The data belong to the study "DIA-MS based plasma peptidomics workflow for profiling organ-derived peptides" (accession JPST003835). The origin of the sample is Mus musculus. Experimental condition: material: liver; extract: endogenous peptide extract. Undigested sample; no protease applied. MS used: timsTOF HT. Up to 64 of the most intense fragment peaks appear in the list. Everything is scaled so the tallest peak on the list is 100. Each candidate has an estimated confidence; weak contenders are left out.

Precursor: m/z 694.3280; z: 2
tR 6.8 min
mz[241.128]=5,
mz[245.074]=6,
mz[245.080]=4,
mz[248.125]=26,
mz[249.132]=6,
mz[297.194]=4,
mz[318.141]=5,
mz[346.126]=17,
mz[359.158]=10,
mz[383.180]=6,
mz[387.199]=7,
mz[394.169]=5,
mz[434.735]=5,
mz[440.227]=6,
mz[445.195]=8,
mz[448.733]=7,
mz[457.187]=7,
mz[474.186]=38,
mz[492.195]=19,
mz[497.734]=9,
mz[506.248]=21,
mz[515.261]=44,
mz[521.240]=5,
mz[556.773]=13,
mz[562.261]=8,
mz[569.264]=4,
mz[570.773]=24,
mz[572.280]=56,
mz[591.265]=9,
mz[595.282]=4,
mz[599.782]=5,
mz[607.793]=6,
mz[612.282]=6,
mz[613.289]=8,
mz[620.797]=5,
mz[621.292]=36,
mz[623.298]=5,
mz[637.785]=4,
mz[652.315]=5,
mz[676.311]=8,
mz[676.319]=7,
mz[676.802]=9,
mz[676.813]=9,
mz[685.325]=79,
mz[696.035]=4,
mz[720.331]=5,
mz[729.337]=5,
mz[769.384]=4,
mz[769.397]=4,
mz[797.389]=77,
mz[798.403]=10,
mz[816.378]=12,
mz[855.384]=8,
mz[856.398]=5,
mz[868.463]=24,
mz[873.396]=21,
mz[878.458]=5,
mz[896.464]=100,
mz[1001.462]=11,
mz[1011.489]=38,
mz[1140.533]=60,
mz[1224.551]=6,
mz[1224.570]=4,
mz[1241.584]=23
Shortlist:
1. RTEQGPQVDETQ	confident, 99%
PTMs: none
Elemental formula: C55H90N18O24
Theoretical neutral mass: 1386.6375 Da
Error: +2.8 ppm
Matched intensity: 83%
Bond coverage: 8 of 11
Protein match: Aldehyde dehydrogenase, mitochondrial (Aldh2, P47738)
Organism: Mus musculus
Precursor neutral mass: 1386.641 Da
Order not fixed by the main ion series: R1-E3, P6-Q7
Interpreted peaks: {"241.128": "b2-NH3", "245.080": "int DE", "248.125": "y2", "346.126": "int DET", "359.158": "y3-H2O", "387.199": "b3", "440.227": "b8-NH3²⁺", "445.195": "int VDET", "448.733": "b8²⁺", "474.186": "y4-H2O", "492.195": "y4", "497.734": "b9-NH3²⁺", "506.248": "b9²⁺", "515.261": "b4", "562.261": "b10-NH3²⁺", "570.773": "b10²⁺", "572.280": "b5", "591.265": "y5", "612.282": "b11-H2O²⁺", "621.292": "b11²⁺", "652.315": "b6-NH3", "685.325": "precursor-H2O²⁺", "769.397": "a7", "797.389": "b7", "816.378": "y7", "855.384": "y8-H2O", "868.463": "a8", "873.396": "y8", "878.458": "b8-H2O", "896.464": "b8", "1001.462": "y9", "1011.489": "b9", "1140.533": "b10", "1224.551": "b11-NH3", "1241.584": "b11"}